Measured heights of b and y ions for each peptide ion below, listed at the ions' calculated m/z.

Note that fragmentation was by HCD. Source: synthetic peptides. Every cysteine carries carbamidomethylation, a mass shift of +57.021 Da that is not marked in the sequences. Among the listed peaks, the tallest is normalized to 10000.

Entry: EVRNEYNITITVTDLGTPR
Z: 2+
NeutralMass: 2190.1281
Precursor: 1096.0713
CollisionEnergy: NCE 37
mz: [543.32, 1648.82, 175.12, 272.17, 1031.55, 1173.65, 959.52, 628.30, 385.22, 1232.63, 905.41, 1018.50, 1400.77, 560.28, 1119.54, 1563.84]
intensity: [10000, 3701, 2400, 2100, 1700, 1600, 1400, 1200, 1100, 1100, 900, 800, 800, 700, 600, 600]
ion: ["y5", "b14", "y1", "y2", "y18^2", "y11", "y9", "b5", "b3", "b10", "b7", "b8", "y13", "b9^2", "b9", "y14"]

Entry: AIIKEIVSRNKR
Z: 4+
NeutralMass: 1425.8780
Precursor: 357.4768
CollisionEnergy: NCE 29
mz: [501.30, 565.34, 414.93, 380.23, 436.77, 330.70, 377.23, 175.12, 185.13, 452.62, 621.89, 555.35, 303.21, 417.26, 418.26]
intensity: [10000, 8398, 3501, 2900, 2400, 2000, 2000, 1801, 900, 900, 900, 300, 100, 100, 100]
ion: ["y8^2", "y9^2", "y10^3", "y6^2", "y7^2", "y5^2", "y9^3", "y1", "b2", "y11^3", "y10^2", "b5", "y2", "y3", "b11^3"]

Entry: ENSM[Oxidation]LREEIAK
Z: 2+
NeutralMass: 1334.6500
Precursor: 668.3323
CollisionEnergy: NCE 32
mz: [218.15, 147.11, 1005.43, 1118.51, 1189.55, 331.23, 603.81, 244.09, 460.28, 503.22, 546.79, 745.42, 589.32, 876.39, 1092.57, 331.12, 559.76, 747.35]
intensity: [10000, 8569, 5713, 3572, 3572, 2856, 1786, 1071, 1071, 1071, 1071, 1071, 714, 714, 714, 357, 357, 357]
ion: ["y2", "y1", "b8", "b9", "b10", "y3", "y10^2", "b2", "y4", "b8^2", "y9^2", "y6", "y5", "b7", "y9", "b3", "b9^2", "b6"]

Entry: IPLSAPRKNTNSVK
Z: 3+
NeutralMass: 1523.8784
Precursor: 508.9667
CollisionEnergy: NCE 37
mz: [601.34, 657.88, 706.40, 147.11, 211.14, 522.30, 557.82, 246.18, 333.21, 1201.66, 1043.60, 640.36, 447.26, 662.35, 790.44, 1114.63, 1314.75]
intensity: [10000, 7300, 3899, 2400, 2400, 1000, 1000, 700, 600, 500, 400, 300, 200, 200, 200, 200, 100]
ion: ["y11^2", "y12^2", "y13^2", "y1", "b2", "y9^2", "y10^2", "y2", "y3", "y11", "y9", "b12^2", "y4", "y6", "y7", "y10", "y12"]

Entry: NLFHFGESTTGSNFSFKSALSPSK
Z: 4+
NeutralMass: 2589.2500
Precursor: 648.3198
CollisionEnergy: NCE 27
mz: [728.88, 779.40, 788.38, 228.13, 700.36, 829.92, 845.39]
intensity: [10000, 8750, 3750, 2500, 2500, 2500, 2500]
ion: ["y14^2", "y15^2", "y22^3", "b2", "y13^2", "y16^2", "b7"]

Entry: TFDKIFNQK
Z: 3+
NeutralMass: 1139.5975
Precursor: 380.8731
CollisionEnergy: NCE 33
mz: [536.28, 147.11, 649.37, 389.21, 275.17, 777.46, 446.75, 520.28, 249.12, 892.49, 195.11, 364.15, 605.33]
intensity: [10000, 9561, 9414, 5000, 2793, 1912, 1617, 1471, 1323, 1323, 1177, 735, 588]
ion: ["y4", "y1", "y5", "y3", "y2", "y6", "y7^2", "y8^2", "b2", "y7", "y3^2", "b3", "b5"]

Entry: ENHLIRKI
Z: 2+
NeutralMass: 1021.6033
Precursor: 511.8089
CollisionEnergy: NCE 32
mz: [642.47, 529.38, 390.27, 446.26, 381.15, 416.30, 779.53, 447.29, 260.20, 382.21, 607.32, 763.42, 891.52, 244.09, 132.10]
intensity: [10000, 9600, 8999, 4800, 3501, 3501, 3201, 2100, 700, 500, 500, 500, 500, 300, 200]
ion: ["y5", "y4", "y6^2", "b7^2", "b3", "y3", "y6", "y7^2", "y2", "b6^2", "b5", "b6", "b7", "b2", "y1"]

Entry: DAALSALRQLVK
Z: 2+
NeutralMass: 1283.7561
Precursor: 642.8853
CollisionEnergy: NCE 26
mz: [258.11, 147.11, 585.37, 246.18, 463.76, 914.58, 1039.59, 1138.66, 187.07, 514.33, 549.85]
intensity: [10000, 7500, 7500, 5000, 5000, 5000, 5000, 5000, 2500, 2500, 2500]
ion: ["b3", "y1", "y11^2", "y2", "b9^2", "y8", "b10", "b11", "b2", "y9^2", "y10^2"]

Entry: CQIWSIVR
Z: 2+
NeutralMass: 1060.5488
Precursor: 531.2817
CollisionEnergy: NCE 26
mz: [660.38, 773.47, 289.10, 474.30, 402.18, 175.12, 274.19, 387.27, 588.26, 901.53, 451.27]
intensity: [10000, 8599, 7300, 3701, 3201, 1000, 800, 600, 500, 400, 200]
ion: ["y5", "y6", "b2", "y4", "b3", "y1", "y2", "y3", "b4", "y7", "y7^2"]

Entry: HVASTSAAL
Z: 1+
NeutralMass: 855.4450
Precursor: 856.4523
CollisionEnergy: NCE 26
mz: [725.36, 654.32, 237.13, 308.17, 583.28, 620.33, 496.25, 395.20, 719.39, 549.29, 361.21, 462.26]
intensity: [10000, 6201, 3701, 2600, 2300, 1600, 1500, 1400, 400, 200, 100, 100]
ion: ["b8", "b7", "b2", "b3", "b6", "y7", "b5", "b4", "y8", "y6", "y4", "y5"]

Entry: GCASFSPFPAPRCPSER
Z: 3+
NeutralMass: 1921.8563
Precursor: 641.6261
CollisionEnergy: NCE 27
mz: [853.41, 817.89, 700.84, 657.32, 774.37, 218.06, 289.10, 535.26, 175.12, 376.13, 608.80]
intensity: [10000, 9199, 6899, 6499, 5498, 2200, 900, 500, 400, 400, 200]
ion: ["y15^2", "y14^2", "y12^2", "y11^2", "y13^2", "b2", "b3", "y9^2", "y1", "b4", "y10^2"]

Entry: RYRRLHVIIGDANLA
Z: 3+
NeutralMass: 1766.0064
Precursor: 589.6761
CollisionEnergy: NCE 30
mz: [782.94, 725.92, 690.40, 203.14, 547.84, 604.38, 632.89, 839.49]
intensity: [10000, 1801, 1500, 1200, 200, 200, 200, 200]
ion: ["b13^2", "b12^2", "b11^2", "y2", "b8^2", "b9^2", "b10^2", "b14^2"]

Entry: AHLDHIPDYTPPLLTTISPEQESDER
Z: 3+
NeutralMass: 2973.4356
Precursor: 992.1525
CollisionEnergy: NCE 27
mz: [1076.45, 989.42, 906.45, 1163.55, 687.36, 792.41, 735.87, 1189.53, 1391.63, 1290.58, 304.16, 495.21, 679.33, 842.94, 993.52, 538.73, 630.80, 1062.50, 574.27, 893.46, 506.22, 582.28, 763.32, 950.00, 1470.74, 1504.71, 899.44, 1583.82, 175.12, 209.10, 635.26, 784.41, 892.36, 1714.85, 437.21, 595.27, 696.32, 1144.55, 322.19, 857.93, 956.98, 1811.90, 1899.00]
intensity: [10000, 7402, 7002, 4500, 4199, 3601, 3101, 2700, 2300, 1801, 1300, 1300, 1300, 1300, 1300, 1100, 1100, 800, 700, 700, 500, 500, 500, 500, 500, 500, 400, 400, 300, 300, 300, 300, 300, 300, 200, 200, 200, 200, 100, 100, 100, 100, 100]
ion: ["y9", "y8", "y16^2", "b10", "b6", "b14^2", "b13^2", "y10", "y12", "y11", "y2", "y8^2", "b12^2", "b15^2", "b18^2", "y9^2", "b11^2", "b9", "b5", "b16^2", "y4", "b10^2", "y6", "b17^2", "b13", "y13", "b8", "b14", "y1", "b2", "y5", "b7", "y7", "y15", "b4", "y10^2", "y12^2", "y20^2", "b3", "y15^2", "y17^2", "y16", "b17"]

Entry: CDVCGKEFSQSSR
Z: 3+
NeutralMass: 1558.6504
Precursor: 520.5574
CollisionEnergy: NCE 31
mz: [593.27, 564.27, 276.06, 642.80, 711.34, 700.32, 840.38, 349.18, 477.24, 513.25, 375.13, 175.12, 1025.50, 262.15, 484.74, 849.32, 425.17, 693.28, 535.16, 720.28, 239.12, 282.64, 356.17, 592.19, 968.48, 996.39, 1185.53]
intensity: [10000, 5400, 5298, 5298, 3701, 3601, 2900, 2800, 2700, 2700, 2500, 1400, 1000, 600, 600, 500, 400, 400, 300, 300, 200, 200, 200, 200, 200, 200, 200]
ion: ["y10^2", "y5", "b2", "y11^2", "y6", "y12^2", "y7", "y3", "y4", "y9^2", "b3", "y1", "y9", "y2", "y8^2", "b7", "b7^2", "b12^2", "b4", "b6", "y4^2", "y5^2", "y6^2", "b5", "y8", "b8", "y10"]